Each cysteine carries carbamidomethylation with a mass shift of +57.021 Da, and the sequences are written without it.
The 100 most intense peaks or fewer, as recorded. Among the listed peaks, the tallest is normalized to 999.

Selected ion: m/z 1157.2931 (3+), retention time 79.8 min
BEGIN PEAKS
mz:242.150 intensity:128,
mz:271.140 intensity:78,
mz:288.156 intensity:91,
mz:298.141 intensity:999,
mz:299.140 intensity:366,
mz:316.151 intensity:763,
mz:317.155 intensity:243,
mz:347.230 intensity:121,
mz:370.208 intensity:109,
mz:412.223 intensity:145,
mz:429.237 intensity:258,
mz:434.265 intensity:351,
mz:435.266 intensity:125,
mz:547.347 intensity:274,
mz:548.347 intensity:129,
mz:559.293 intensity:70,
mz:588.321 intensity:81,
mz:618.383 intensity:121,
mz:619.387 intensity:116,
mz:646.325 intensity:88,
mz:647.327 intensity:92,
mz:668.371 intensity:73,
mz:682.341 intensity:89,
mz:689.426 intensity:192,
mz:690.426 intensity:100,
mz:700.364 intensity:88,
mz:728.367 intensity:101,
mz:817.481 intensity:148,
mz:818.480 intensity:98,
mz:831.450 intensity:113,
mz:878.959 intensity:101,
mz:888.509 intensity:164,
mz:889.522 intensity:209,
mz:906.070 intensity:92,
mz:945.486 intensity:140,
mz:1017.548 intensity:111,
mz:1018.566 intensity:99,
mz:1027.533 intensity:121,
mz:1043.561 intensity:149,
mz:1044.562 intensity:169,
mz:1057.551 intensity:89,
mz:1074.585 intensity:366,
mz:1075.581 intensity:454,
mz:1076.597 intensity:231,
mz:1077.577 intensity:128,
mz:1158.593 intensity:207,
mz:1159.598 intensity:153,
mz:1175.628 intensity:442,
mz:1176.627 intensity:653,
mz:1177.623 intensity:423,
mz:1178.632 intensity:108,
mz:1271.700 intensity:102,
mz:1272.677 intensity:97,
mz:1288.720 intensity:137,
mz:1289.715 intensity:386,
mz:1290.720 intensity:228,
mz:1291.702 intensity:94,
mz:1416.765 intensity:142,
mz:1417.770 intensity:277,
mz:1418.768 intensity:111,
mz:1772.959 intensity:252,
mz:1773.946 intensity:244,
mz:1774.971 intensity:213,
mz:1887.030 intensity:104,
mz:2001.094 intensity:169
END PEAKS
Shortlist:
* DSIIPNSLFSALNVNIGGLQQLTGEAQAALSSIK (90%)
Mods: none | Molecular formula: C152H253N41O51 | Bonds covered: 14 of 33 | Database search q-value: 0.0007 | Protein match: Vitellogenin B (A0A4Y5R7W2) | Precursor neutral mass: 3468.857 Da | Residues whose order the peaks leave open: D1-I3, P5-Q20, S32-K34
Identified fragments: 347.230 is y3+, 434.265 is y4+, 547.347 is y5+, 618.383 is y6+, 689.426 is y7+, 817.481 is y8+, 888.509 is y9+, 1017.548 is y10+, 1074.585 is y11+, 1175.628 is y12+, 588.321 is y12++, 1288.720 is y13+, 1416.765 is y14+, 316.151 is b3+, 429.237 is b4+, 1057.551 is y11-NH3+, 1271.700 is y13-NH3+, 298.141 is b3-H2O+, 288.156 is a3+, 242.150 is int. LQ, 271.140 is int. AQA, 370.208 is int. LQQ, 412.223 is int. IPNS, 559.293 is int. PNSLF, 646.325 is int. PNSLFS, 317.155 is b3+ 13C, 435.266 is y4+ 13C, 548.347 is y5+ 13C, 690.426 is y7+ 13C, 818.480 is y8+ 13C, 1075.581 is y11+ 13C

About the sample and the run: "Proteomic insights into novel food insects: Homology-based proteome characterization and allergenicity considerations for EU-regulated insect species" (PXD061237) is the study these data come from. Recorded for this sample: material: dried whole insect powder. Peptides were produced with trypsin as the protease. Spectra were acquired on Q Exactive HF.